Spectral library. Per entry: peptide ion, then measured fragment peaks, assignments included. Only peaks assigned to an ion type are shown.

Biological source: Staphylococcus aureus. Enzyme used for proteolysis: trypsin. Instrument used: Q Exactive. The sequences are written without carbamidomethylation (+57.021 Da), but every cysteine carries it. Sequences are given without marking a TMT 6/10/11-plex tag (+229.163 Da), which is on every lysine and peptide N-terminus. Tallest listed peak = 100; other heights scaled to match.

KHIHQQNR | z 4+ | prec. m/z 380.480
101.071	10	imm. Q
110.072	100	imm. H
112.087	9	imm. R-NH3
158.092	10	y(1)-NH3
175.119	33	y(1)
223.155	4	int HI-CO
230.170	20	intact tag
251.150	3	int HI
266.125	3	int HQ
272.135	6	y(2)-NH3
289.162	7	y(2)
400.194	6	y(3)-NH3
417.220	14	y(3)
527.269	12	y(4)-H2O
528.252	13	y(4)-NH3
545.279	33	y(4)
559.434	8	a(1)
587.428	19	b(1)
682.338	20	y(5)
696.492	47	a(2)
724.487	76	b(2)
809.576	29	a(3)
837.571	27	b(3)
946.638	19	a(4)
974.630	11	b(4)
1102.690	3	b(5)
Reliability: near certain

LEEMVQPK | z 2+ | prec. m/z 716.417
101.071	4	imm. Q
102.055	4	imm. E
230.170	84	intact tag
315.259	15	a(1)
343.254	25	b(1)
376.276	27	y(1)
444.302	5	a(2)
472.296	20	b(2)
473.328	100	y(2)
573.345	8	a(3)
583.377	7	y(3)-H2O
601.343	35	b(3)
601.391	13	y(3)
700.455	12	y(4)
704.385	7	a(4)
732.379	43	b(4)
803.452	7	a(5)
831.456	36	b(5)
931.512	11	a(6)
959.506	58	b(6)
960.538	10	y(6)
1089.581	12	y(7)
Reliability: near certain

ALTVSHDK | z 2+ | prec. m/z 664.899
110.071	6	imm. H
230.170	100	intact tag
273.212	9	a(1)
301.207	10	b(1)
376.275	40	y(1)
414.291	6	b(2)
491.304	3	y(2)
515.339	6	b(3)
596.397	3	b(4)-H2O
614.408	4	b(4)
628.360	5	y(3)
701.439	6	b(5)
715.391	7	y(4)
814.458	3	y(5)
915.506	5	y(6)
953.522	8	b(7)
1028.589	4	y(7)
Reliability: near certain

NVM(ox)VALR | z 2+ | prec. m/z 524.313
112.087	9	imm. R-NH3
158.092	22	y(1)-NH3
175.119	100	y(1)
230.170	86	intact tag
271.176	19	y(2)-NH3
316.218	21	a(1)
342.213	11	y(3)-NH3
344.213	41	b(1)
415.286	92	a(2)
443.281	33	b(2)
458.308	10	y(4)
526.318	39	b(3)-CH4SO
541.345	21	y(5)-CH4SO
590.316	37	b(3)
640.413	18	y(6)-CH4SO
689.384	13	b(4)
696.423	80	b(5)-CH4SO
760.421	13	b(5)
Reliability: near certain